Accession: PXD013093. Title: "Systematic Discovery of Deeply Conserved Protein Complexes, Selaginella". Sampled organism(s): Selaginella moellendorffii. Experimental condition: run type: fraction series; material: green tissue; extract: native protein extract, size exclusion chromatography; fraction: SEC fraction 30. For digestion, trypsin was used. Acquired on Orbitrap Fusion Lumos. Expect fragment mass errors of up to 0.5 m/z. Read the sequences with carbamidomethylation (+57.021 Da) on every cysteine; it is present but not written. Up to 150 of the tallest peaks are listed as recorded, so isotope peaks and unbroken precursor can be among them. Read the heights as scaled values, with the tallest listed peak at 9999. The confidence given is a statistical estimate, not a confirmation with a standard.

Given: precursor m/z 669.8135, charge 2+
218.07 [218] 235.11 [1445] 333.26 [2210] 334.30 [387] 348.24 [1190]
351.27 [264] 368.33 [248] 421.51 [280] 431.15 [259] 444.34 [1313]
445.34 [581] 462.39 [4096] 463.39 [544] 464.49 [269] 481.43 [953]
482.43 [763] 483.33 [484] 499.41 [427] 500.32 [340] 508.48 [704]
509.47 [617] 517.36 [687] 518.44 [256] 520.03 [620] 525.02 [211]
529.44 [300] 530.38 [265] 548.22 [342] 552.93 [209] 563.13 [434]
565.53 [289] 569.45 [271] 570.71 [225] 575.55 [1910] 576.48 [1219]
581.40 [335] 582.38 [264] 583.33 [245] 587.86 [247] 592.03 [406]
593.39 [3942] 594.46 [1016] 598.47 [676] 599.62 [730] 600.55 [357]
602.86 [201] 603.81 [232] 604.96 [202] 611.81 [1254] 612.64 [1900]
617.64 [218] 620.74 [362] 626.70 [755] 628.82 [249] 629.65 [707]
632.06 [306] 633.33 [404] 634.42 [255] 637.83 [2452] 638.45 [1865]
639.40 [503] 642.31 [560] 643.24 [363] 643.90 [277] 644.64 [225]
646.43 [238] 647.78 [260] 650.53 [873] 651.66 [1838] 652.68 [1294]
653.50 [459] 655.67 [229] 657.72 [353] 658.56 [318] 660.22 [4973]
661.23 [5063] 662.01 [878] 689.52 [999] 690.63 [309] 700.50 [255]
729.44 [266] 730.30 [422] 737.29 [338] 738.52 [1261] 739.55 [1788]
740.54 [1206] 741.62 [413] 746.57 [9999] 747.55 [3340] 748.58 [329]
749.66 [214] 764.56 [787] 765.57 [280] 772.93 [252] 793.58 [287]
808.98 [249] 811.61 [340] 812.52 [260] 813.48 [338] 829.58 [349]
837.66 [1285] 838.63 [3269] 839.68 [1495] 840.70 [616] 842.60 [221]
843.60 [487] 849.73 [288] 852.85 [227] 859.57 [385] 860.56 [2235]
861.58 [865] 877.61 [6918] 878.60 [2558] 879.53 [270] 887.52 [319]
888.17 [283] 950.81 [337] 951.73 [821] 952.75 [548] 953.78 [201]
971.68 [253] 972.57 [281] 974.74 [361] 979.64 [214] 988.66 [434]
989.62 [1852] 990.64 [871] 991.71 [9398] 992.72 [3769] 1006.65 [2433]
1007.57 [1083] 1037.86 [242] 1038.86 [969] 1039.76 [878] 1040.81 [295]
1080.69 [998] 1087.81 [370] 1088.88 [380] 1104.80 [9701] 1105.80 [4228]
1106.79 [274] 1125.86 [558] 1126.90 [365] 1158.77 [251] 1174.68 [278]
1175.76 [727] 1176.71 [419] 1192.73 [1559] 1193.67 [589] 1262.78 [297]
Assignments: 333.26 is y2+ +WK | 575.55 is y4+ +IE | 689.52 is y5+ +N | 746.57 is y6+ +G | 877.61 is y7+ +M | 991.71 is y8+ +N | 1104.80 is y9+ +I | 348.24 is b3+ +SM[Oxidation]I | 593.39 is b5+ +NM | 650.53 is b6+ +G | 764.56 is b7+ +N | 1006.65 is b9+ +IE | 1192.73 is b10+ +W | 444.34 is b4-H2O+ | 988.66 is b9-H2O+ | 989.62 is b9-NH3+ | 1174.68 is b10-H2O+ | 462.39 is y3+ or b4+ | 860.56 is b8-NH3+ or y7-NH3+ | 661.23 is prec-H2O++ | 594.46 is b5+ isotope | 690.63 is y5+ isotope | 747.55 is y6+ isotope | 765.57 is b7+ isotope | 878.60 is y7+ isotope | 990.64 is b9-NH3+ isotope | 992.72 is y8+ isotope | 1007.57 is b9+ isotope | 1105.80 is y9+ isotope | 1193.67 is b10+ isotope
Sequence: SM[Oxidation]INMGNIEWK 99%
Mods: oxidation on M2; Theoretical neutral mass: 1337.6108 Da; Precursor mass error: +1.2 ppm; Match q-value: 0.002; Observed mass: 1337.612 Da; Peptide ends: one end was not made by the enzyme; Order not shown by the fragments: S1-M2, I8-E9